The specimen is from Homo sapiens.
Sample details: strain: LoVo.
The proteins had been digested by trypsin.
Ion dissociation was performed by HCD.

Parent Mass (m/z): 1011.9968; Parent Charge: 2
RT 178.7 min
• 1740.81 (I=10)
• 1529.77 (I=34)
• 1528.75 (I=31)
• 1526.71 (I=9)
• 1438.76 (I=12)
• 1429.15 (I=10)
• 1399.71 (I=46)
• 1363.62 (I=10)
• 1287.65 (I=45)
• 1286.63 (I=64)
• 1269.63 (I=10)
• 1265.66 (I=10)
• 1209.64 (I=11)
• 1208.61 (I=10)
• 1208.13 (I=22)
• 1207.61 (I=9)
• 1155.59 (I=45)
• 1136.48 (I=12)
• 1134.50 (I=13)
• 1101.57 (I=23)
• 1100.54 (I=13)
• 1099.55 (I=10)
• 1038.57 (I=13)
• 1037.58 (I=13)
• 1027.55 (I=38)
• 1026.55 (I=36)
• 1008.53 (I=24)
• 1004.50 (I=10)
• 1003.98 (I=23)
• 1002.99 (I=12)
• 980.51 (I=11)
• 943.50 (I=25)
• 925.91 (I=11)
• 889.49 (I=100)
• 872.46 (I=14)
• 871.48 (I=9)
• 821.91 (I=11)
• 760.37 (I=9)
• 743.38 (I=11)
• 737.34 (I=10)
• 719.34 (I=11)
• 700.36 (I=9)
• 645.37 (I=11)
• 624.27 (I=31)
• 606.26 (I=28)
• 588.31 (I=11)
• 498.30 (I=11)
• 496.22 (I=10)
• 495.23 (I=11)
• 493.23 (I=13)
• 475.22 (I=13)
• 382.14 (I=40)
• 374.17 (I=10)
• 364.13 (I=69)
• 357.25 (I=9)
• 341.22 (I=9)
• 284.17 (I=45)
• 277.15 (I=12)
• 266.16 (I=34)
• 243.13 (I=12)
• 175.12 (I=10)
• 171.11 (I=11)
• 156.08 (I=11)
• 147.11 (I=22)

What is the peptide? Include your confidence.
MSYLELMEHPFFTLHK 99%

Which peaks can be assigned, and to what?
889.49 is y7, 364.13 is b3-H2O, 1286.63 is y10, 1399.71 is y11, 1155.59 is y9, 284.17 is y2, 382.14 is b3, 1027.55 is y8 M+1, 1026.55 is y8, 1529.77 is y12 M+1, 266.16 is y2-H2O, 624.27 is b5, 1528.75 is y12, 606.26 is b5-H2O, 1008.53 is y8-H2O, 147.11 is y1, 872.46 is y7-NH3, 493.23 is int SYLE, 1134.50 is b9, 277.15 is int YL, 243.13 is int LE, 1002.99 is precursor-H2O(2+), 719.34 is b6-H2O, 645.37 is y5, 495.23 is b4, 743.38 is int PFFTLH, 498.30 is y4, 374.17 is int ELM, 871.48 is y7-H2O, 700.36 is y11(2+)

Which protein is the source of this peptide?
Dual specificity mitogen-activated protein kinase kinase 3 (MAP2K3, P46734), residues 314 to 329.

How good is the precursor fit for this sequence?
Calculated m/z: 1011.9944; error: +2.3 ppm.